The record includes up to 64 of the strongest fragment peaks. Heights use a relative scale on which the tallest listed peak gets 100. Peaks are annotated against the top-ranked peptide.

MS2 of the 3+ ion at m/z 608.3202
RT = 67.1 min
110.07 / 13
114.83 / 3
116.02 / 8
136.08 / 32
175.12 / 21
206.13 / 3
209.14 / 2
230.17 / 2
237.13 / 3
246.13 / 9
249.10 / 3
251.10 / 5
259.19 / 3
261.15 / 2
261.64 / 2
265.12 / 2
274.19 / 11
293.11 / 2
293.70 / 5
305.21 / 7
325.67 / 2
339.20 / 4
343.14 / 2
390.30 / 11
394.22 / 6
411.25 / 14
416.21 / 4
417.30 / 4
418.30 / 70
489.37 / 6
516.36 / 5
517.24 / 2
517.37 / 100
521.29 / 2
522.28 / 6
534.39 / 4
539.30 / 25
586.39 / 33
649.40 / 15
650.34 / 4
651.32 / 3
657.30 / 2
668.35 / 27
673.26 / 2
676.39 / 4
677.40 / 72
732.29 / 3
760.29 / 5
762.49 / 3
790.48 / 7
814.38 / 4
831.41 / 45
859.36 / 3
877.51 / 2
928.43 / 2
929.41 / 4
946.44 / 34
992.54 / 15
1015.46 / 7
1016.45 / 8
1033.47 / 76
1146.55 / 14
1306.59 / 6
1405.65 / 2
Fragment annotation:
* 110.07 = H immonium
* 136.08 = Y immonium
* 175.12 = y(1)
* 206.13 = y(3)++
* 209.14 = HV-CO internal
* 237.13 = HV internal
* 261.64 = y(4)-NH3++
* 265.12 = YE-CO internal
* 274.19 = y(2)
* 293.11 = YE internal
* 305.21 = cleaved tag
* 325.67 = y(5)-H2O++
* 390.30 = a(1)
* 394.22 = y(3)-NH3
* 411.25 = y(3)
* 416.21 = y(6)++
* 418.30 = b(1)
* 489.37 = a(2)
* 517.24 = y(8)++
* 517.37 = b(2)
* 521.29 = y(4)-H2O
* 522.28 = y(4)-NH3
* 539.30 = y(4)
* 649.40 = a(3)
* 650.34 = y(5)-H2O
* 651.32 = y(5)-NH3
* 668.35 = y(5)
* 677.40 = b(3)
* 762.49 = a(4)
* 790.48 = b(4)
* 814.38 = y(6)-NH3
* 831.41 = y(6)
* 877.51 = b(5)
* 928.43 = y(7)-H2O
* 929.41 = y(7)-NH3
* 946.44 = y(7)
* 992.54 = b(6)
* 1015.46 = y(8)-H2O
* 1016.45 = y(8)-NH3
* 1033.47 = y(8)
* 1146.55 = y(9)
* 1306.59 = y(10)
* 1405.65 = y(11)
Sequence: [TMTpro]-LVC[Carbamidomethyl]ISDYEQHVR, secure, 99%
PTMs: a TMTpro tag on the N-terminus and carbamidomethylation on C3
Molecular formula: C73[13C]7H128N20[15N]2O24S
Monoisotopic mass: 1821.9368 Da
Mass error: +1.1 ppm
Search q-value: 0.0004
Source protein: 2-Hydroxyacid oxidase 1 (Hao1, Q9WU19)
Stretches of unproven order: none

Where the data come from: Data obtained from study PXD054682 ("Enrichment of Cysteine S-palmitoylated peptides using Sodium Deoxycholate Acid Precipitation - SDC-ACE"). Organisms in this study: Acyrthosiphon pisum and Mus musculus. Recorded for this sample: material: tissue membrane protein fraction (pooled TMT mix of six tissues); tmt channels: kidney, heart, brain, liver, brown adipose tissue, white adipose tissue (2 replicates each), tissue mixture; extract: SDC-ACE enriched de-palmitoylated peptides; method: TMTpro labelling, high pH RP fractionation, Orbitrap Exploris 480, HCD; fraction: high pH fraction 04. Enzyme: trypsin. Tandem mass spectra were obtained by HCD.